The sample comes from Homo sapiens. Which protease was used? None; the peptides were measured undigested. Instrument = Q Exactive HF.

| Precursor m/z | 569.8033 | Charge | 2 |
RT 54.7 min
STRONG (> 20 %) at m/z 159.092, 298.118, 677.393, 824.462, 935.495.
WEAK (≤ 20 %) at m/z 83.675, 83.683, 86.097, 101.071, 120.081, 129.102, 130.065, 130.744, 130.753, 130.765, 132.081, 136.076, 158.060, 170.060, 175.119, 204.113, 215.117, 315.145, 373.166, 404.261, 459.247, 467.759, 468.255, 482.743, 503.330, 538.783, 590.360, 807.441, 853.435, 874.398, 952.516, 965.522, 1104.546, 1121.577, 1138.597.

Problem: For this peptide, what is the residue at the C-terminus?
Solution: Arginine, symbol R.

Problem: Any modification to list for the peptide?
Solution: No, nothing to report.

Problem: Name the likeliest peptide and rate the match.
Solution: WQFSSVTKR
Estimated confidence: 0.99

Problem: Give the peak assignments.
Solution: 101.071 is Q immonium, 120.081 is F immonium, 159.092 is W immonium, 175.119 is y(1), 298.118 is b(2)-NH3, 315.145 is b(2), 404.261 is y(3), 467.759 is y(8)-H2O++, 468.255 is y(8)-NH3++, 482.743 is b(8)++, 503.330 is y(4), 590.360 is y(5), 677.393 is y(6), 807.441 is y(7)-NH3, 824.462 is y(7), 935.495 is y(8)-NH3, 952.516 is y(8), 1138.597 is prec

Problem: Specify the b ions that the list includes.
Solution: b2 and b8.

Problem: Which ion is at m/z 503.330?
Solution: It is y(4) at m/z 503.330: the last 4 residues (VTKR), charge 1+.

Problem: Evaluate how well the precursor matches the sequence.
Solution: Using the theoretical m/z of 569.8038, one obtains an error of -0.9 ppm.